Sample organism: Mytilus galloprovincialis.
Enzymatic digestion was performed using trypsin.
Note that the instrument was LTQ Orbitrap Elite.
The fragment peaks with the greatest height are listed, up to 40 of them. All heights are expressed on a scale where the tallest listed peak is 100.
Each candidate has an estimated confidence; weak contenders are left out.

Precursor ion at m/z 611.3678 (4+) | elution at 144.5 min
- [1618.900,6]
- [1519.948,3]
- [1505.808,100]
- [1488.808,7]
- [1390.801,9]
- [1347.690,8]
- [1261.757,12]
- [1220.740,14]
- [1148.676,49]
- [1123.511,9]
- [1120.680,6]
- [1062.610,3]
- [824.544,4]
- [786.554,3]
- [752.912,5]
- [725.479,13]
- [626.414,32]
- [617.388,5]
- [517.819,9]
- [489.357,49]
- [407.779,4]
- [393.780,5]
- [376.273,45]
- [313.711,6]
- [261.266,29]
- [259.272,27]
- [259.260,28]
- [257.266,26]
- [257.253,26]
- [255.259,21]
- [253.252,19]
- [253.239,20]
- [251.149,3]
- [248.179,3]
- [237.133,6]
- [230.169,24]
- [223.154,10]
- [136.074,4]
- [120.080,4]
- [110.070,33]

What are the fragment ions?
y1 = 376.273; y2 = 489.357; y3 = 626.414; y3++ = 313.711; y4 = 725.479; y5 = 824.544; b3++ = 407.779; b5++ = 517.819; b6 = 1148.676; b7 = 1261.757; b8 = 1390.801; b10 = 1618.900; b9-NH3 = 1488.808; a3 = 786.554; a6 = 1120.680; internal-HI-CO = 223.154; internal-VH = 237.133; internal-HI = 251.149; imm H = 110.070; imm Y = 136.074; whole tag = 230.169

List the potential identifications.
(+229.16)-K(+229.16)NIYGNIEDIVVHIK(+229.16)
Estimated probability: 0.99

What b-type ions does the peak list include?
b3, b5, b6, b7, b8 and b10.

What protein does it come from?
Alkylglycerone-phosphate synthase (MGAL_10B028680, A0A8B6D7H3), residues 283 to 297.

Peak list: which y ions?
y1, y2, y3, y4 and y5.

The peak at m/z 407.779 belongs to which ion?
m/z 407.779: b3++, the first 3 residues (KNI), charge 2+.